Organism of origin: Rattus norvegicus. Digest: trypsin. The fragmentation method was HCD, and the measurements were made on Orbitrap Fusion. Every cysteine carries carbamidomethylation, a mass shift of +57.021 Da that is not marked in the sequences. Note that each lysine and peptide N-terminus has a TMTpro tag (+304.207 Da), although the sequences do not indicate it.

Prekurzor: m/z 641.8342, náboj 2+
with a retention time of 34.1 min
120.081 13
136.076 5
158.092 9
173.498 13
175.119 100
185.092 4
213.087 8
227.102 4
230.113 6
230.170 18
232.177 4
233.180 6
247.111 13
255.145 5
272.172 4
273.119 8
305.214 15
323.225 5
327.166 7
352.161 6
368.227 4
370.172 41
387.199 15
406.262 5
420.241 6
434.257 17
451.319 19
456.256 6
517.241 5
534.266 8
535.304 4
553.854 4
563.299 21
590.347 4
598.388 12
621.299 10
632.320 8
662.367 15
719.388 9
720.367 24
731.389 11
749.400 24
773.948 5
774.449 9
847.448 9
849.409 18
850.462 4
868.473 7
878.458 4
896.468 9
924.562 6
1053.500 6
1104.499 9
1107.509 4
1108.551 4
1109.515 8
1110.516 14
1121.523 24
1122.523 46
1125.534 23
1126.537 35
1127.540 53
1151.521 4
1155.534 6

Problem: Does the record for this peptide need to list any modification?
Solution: No, none.

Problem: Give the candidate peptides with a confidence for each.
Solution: EEVSFPDR
Estimated confidence: high, 99%

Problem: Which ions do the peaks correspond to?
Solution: 175.119: y1, 370.172: y3-NH3, 749.400: b4, 720.367: y6, 563.299: b2, 849.409: y7, 434.257: b1, 305.214: whole tag, 387.199: y3, 662.367: b3, 120.081: immonium F, 731.389: b4-H2O, 621.299: y5, 896.468: b5, 158.092: y1-NH3, 534.266: y4, 273.119: y2-NH3, 213.087: int(PD), 868.473: a5, 517.241: y4-NH3, 406.262: a1, 878.458: b5-H2O, 185.092: int(PD-CO), 1108.551: b7, 535.304: a2